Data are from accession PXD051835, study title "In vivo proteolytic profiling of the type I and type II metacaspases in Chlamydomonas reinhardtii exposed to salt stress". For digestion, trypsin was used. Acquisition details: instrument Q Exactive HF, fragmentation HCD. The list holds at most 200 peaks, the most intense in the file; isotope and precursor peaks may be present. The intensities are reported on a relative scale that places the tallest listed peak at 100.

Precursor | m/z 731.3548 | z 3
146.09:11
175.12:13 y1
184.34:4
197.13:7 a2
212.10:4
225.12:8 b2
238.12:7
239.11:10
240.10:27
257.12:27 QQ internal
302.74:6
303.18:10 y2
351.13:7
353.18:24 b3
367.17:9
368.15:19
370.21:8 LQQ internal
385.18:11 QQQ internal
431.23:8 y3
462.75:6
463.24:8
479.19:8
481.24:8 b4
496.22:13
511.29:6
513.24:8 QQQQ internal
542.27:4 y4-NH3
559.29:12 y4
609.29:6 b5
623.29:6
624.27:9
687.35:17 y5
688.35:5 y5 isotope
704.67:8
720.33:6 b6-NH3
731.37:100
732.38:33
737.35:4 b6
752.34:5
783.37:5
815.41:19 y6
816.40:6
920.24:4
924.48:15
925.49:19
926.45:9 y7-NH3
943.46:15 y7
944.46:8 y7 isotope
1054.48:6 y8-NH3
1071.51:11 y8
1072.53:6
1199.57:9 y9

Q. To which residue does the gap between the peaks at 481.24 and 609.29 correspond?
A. The two peaks differ by 128.05; this matches glutamine (Q), residue mass 128.06.

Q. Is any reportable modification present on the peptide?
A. Yes. On the peptide: cyclisation to pyroglutamate on the N-terminus.

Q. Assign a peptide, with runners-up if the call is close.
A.
- [Gln->pyro-Glu]-QLQQQQQQQQQQQQQQR - 99%